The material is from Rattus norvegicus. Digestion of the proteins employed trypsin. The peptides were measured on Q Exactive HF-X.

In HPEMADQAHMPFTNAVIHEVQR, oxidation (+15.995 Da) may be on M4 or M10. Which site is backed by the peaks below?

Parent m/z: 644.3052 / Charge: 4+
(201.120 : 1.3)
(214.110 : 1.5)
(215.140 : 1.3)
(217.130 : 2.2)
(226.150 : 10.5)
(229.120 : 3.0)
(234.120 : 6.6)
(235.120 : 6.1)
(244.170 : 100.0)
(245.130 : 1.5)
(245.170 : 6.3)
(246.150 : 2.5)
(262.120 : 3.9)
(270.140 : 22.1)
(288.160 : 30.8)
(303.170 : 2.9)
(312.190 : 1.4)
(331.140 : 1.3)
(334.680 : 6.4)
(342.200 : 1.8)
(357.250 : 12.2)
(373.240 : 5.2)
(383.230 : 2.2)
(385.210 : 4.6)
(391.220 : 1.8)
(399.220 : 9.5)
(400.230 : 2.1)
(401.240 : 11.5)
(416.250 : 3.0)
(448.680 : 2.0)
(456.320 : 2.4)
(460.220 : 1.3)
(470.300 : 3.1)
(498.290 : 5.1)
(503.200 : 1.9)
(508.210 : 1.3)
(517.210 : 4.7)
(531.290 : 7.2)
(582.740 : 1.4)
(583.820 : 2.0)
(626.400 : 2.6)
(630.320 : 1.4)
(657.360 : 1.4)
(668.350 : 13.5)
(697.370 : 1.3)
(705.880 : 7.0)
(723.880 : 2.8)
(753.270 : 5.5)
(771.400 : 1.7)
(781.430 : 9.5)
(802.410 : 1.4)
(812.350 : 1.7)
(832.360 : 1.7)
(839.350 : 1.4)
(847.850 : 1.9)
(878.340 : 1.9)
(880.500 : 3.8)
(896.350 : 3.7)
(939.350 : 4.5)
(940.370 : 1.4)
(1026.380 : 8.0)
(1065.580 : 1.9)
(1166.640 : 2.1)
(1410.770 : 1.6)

Localized to M4: HPEM[Oxidation]ADQAHMPFTNAVIHEVQR. Agreement with b8++ at 448.680, b9++ at 517.210 and b8 at 896.350 is found for M4 but not for M10.

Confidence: 0.99
Ion assignments: 235.120 [b2]; 334.680 [y5++]; 391.220 [y6++]; 448.680 [b8++]; 460.220 [internal-PFTN]; 508.210 [b9-H2O++]; 517.210 [b9++]; 531.290 [y4]; 582.740 [b10++]; 583.820 [y10++]; 657.360 [y11++]; 668.350 [y5]; 697.370 [y12-NH3++]; 705.880 [y12++]; 771.400 [y13++]; 781.430 [y6]; 812.350 [b14++]; 832.360 [b8-CH4SO]; 839.350 [b15-NH3++]; 847.850 [b15++]; 878.340 [b8-H2O]; 880.500 [y7]; 896.350 [b8]; 1065.580 [y9]; 1166.640 [y10]; 1410.770 [y12]